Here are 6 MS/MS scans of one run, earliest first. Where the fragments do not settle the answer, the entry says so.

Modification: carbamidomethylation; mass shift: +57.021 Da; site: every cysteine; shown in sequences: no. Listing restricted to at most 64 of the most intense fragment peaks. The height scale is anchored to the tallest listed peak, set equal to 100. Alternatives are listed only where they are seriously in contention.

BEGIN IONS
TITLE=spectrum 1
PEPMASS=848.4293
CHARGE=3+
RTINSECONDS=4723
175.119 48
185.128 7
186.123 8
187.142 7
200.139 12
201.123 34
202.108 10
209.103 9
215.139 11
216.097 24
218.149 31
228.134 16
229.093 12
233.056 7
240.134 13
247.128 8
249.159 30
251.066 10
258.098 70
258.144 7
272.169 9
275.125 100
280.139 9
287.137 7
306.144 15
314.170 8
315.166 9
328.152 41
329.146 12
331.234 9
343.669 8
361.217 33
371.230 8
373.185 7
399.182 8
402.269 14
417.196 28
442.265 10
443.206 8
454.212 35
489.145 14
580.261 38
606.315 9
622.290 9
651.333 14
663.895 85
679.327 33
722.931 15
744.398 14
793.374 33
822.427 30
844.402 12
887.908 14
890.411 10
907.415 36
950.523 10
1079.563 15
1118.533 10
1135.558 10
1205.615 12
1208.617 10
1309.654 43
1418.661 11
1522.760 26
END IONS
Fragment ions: AL internal 185.128, y2-H2O 200.139, y2-NH3 201.123, b4²⁺ 209.103, y2 218.149, NL internal 228.134, NN internal 229.093, EK-H2O internal 240.134, a2 247.128, EK internal 258.144, b2 275.125, HAA internal 280.139, AAY internal 306.144, EAL internal 314.170, NVT internal 315.166, b3-H2O 328.152, QEA internal 329.146, y3 331.234, b4-H2O 399.182, y4 402.269, b4 417.196, HAAY internal 443.206, b8²⁺ 454.212, b5 580.261, a6 651.333, b6 679.327, b7 793.374, y7 822.427, b8 907.415, y8 950.523, y9 1079.563, y10 1208.617, y11 1309.654, y13 1522.760
Suggested sequence: HHAAYVNNLNVTEEKYQEALAK picked at isotope +1
How sure: 90%
Molecular formula: C112H172N32O36
Protein match: Superoxide dismutase [Mn], mitochondrial (SOD2, P04179)
Residues: 54-75
Protein's organism: Homo sapiens
Precursor neutral mass: 2542.266 Da (M+1 peak)

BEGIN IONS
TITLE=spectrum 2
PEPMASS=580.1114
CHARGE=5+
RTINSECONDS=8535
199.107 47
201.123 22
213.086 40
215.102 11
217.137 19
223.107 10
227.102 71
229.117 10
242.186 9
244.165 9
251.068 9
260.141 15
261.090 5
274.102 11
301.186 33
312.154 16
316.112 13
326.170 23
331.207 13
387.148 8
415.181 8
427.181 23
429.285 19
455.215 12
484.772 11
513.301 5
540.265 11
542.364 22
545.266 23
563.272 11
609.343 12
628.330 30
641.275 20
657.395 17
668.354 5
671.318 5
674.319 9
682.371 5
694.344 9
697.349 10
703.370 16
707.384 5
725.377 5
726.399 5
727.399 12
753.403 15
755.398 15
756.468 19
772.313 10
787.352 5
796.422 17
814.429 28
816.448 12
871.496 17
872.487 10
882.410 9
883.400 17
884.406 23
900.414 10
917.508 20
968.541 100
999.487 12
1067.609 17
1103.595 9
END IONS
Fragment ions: y2 244.165, y3 301.186, VPD internal 312.154, PDVD internal 427.181, y4 429.285, y9²⁺ 484.772, PDVDI internal 540.265, y5 542.364, y6 657.395, y7 756.468, y15²⁺ 814.429, y8 871.496, y9 968.541, y10 1067.609
Suggested sequence: VKGDMDVSLPKVEGDMKVPDVDIKGPK
How sure: 90%
Molecular formula: C126H214N32O41S2
Precursor error: +4.2 ppm
Protein match: Neuroblast differentiation-associated protein AHNAK (AHNAK, Q09666)
Residues: 3105-3131
Protein's organism: Homo sapiens
Precursor neutral mass: 2895.521 Da

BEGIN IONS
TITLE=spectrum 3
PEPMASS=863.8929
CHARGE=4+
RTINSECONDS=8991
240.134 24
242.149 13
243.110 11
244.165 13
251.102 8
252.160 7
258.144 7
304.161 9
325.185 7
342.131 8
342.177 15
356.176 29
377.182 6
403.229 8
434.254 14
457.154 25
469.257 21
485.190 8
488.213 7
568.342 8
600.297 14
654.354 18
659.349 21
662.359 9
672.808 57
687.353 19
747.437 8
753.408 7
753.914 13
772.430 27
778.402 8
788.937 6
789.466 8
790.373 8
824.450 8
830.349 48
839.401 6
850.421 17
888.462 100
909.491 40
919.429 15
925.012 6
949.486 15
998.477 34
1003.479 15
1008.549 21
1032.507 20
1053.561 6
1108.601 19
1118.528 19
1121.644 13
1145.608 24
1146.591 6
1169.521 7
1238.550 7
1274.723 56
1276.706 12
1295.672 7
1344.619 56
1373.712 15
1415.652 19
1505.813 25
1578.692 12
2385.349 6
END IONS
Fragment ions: AGN internal 243.110, y2 304.161, PED internal 342.131, QNV internal 342.177, b3 356.176, NVY internal 377.182, y3 403.229, PEDD internal 457.154, b4 469.257, b5 600.297, y5 662.359, y11²⁺ 672.808, b7 830.349, y14²⁺ 839.401, y7 888.462, y8 1003.479, y9 1118.528, b11 1169.521, b12-H2O 1238.550, y11 1344.619, y12 1415.652, y13 1578.692
Suggested sequence: AHFIMDDPAGNSYLQNVYAPEDDPEMKVER picked at isotope +1
How sure: 60%
Close rivals: AHFIMDDPAGNSYLQN[Deamidated]VYAPEDDPEMKVER, probability 15%; AHFIMDDPAGNSYLQ[Deamidated]NVYAPEDDPEMKVER, probability 10%
Protein match: Zinc finger protein ZPR1 (ZPR1, O75312)
Residues: 401-430
Protein's organism: Homo sapiens
Precursor neutral mass: 3451.542 Da (M+1 peak)

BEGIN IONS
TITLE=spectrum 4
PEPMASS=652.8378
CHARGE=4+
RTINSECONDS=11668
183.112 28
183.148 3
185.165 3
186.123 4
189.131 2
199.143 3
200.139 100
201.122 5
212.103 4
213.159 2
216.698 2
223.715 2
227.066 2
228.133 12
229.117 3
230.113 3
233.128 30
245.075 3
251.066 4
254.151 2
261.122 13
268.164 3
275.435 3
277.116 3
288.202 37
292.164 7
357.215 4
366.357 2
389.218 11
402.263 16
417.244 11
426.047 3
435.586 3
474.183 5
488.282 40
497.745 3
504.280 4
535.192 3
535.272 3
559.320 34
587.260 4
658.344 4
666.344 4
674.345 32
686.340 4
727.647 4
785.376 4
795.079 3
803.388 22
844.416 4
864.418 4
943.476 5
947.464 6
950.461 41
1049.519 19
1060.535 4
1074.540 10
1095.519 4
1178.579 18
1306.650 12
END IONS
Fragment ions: VT-H2O internal 183.112, a2 200.139, VT internal 201.122, TQ-H2O internal 212.103, DE-H2O internal 227.066, b2 228.133, EV internal 229.117, TQ internal 230.113, PY-CO internal 233.128, DE internal 245.075, PY internal 261.122, FE internal 277.116, y2 288.202, YK internal 292.164, KEV internal 357.215, PYK internal 389.218, y3 417.244, TQDE internal 474.183, y4 488.282, KEVF internal 504.280, y5 559.320, y6 674.345, y7-H2O 785.376, y7 803.388, y8 950.461, y9 1049.519, b18²⁺ 1060.535, y10 1178.579, y11 1306.650
Suggested sequence: NLPYKVTQDELKEVFEDAAEIR picked at isotope +1
How sure: 85%
Molecular formula: C116H183N29O39
Protein match: Nucleolin (NCL, P19338)
Residues: 399-420
Protein's organism: Homo sapiens
Precursor neutral mass: 2607.322 Da (M+1 peak)

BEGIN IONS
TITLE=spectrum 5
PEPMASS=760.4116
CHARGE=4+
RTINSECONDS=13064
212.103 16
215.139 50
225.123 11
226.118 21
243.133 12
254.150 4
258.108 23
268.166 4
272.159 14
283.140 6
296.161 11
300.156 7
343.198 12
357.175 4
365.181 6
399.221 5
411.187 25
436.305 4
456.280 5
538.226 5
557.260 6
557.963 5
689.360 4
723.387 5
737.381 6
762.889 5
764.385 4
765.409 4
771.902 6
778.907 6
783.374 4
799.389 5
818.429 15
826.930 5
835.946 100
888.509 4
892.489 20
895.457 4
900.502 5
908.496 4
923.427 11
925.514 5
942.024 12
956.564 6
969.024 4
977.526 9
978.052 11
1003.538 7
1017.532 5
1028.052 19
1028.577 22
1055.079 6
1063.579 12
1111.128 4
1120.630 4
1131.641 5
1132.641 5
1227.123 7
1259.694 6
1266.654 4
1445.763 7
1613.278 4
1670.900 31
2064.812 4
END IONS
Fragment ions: a2 215.139, b2-H2O 225.123, PQ internal 226.118, b2 243.133, TAV-H2O internal 254.150, GEA internal 258.108, TAV internal 272.159, b3-H2O 296.161, IAD internal 300.156, ATAV internal 343.198, ADLG internal 357.175, b4-H2O 411.187, y11²⁺ 723.387, y12-NH3²⁺ 778.907, PQWQKD internal 783.374, b8 799.389, y13-H2O²⁺ 826.930, y13²⁺ 835.946, y7 888.509, y14²⁺ 892.489, y15²⁺ 942.024, y16-NH3²⁺ 969.024, y16²⁺ 977.526, y8 1003.538, y17²⁺ 1028.052, y18-NH3²⁺ 1055.079, y18²⁺ 1063.579, y19-H2O²⁺ 1111.128, y9 1131.641, y9 iso1 1132.641, y10 1259.694, y11 1445.763, y13 1670.900
Suggested sequence: EIADLGEALATAVIPQWQKDELRETLK picked at isotope +1
How sure: 90%
Molecular formula: C135H221N35O44
Protein match: Alanine--tRNA ligase, cytoplasmic (AARS1, P49588)
Residues: 794-820
Protein's organism: Homo sapiens
Precursor neutral mass: 3037.617 Da (M+1 peak)

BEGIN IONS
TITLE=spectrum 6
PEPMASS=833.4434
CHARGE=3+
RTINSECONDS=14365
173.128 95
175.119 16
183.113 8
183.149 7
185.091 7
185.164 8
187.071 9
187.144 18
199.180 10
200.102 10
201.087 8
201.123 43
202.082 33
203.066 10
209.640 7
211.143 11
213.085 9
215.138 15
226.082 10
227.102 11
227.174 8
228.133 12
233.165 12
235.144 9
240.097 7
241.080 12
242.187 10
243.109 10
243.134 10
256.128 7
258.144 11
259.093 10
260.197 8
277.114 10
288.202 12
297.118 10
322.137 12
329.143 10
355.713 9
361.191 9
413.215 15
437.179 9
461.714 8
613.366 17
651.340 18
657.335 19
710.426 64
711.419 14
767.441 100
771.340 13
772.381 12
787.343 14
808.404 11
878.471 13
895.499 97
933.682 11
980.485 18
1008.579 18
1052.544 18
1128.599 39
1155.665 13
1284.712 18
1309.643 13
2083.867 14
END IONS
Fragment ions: a2 173.128, y1 175.119, b2-H2O 183.113, AQ internal 200.102, EA internal 201.087, b2 201.123, LE-CO internal 215.138, PE internal 227.102, EE-H2O internal 241.080, LK internal 242.187, LE internal 243.134, EE internal 259.093, y2 288.202, EAQ internal 329.143, y6²⁺ 355.713, y5 613.366, y6 710.426, y7 767.441, b7 787.343, y8-NH3 878.471, y8 895.499, y9 1008.579
Suggested sequence: SLEEAQEWLKQFIQGPPEVIR picked at isotope +1
How sure: 90%
Molecular formula: C114H177N29O34
Protein match: Ethylmalonyl-CoA decarboxylase (ECHDC1, Q9NTX5)
Residues: 241-261
Protein's organism: Homo sapiens
Precursor neutral mass: 2497.308 Da (M+1 peak)

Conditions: Species sampled: Homo sapiens. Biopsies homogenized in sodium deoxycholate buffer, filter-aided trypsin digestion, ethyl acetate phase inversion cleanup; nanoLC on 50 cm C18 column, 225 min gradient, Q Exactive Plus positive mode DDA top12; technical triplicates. The sample: material: colon mucosa biopsy; clinical group: rheumatoid arthritis, gastrointestinal healthy; method: label-free LC-MS/MS, Q Exactive Plus, positive DDA. Proteins were cut into peptides with trypsin. How were the ions fragmented? By HCD.